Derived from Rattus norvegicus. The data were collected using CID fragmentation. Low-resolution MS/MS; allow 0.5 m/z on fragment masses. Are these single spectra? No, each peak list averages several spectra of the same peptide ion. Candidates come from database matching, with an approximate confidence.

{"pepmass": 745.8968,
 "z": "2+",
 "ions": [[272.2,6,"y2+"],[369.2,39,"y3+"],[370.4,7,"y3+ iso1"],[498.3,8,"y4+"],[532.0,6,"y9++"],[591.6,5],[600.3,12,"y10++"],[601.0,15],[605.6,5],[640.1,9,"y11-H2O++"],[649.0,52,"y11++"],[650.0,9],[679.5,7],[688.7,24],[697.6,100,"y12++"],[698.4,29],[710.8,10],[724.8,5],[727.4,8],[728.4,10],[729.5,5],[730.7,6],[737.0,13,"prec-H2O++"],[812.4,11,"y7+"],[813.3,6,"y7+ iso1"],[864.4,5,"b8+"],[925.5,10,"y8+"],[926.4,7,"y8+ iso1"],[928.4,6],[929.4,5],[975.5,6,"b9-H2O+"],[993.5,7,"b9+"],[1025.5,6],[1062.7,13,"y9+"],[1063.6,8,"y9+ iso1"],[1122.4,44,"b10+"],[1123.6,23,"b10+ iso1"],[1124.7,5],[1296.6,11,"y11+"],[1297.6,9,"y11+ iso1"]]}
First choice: PPPHHLGKEEPRP (0.99)
PTMs: none | Chemical formula: C67H103N21O18 | Theoretical neutral mass: 1489.7790 Da | Matched intensity: 72% | Bonds covered: 10 of 12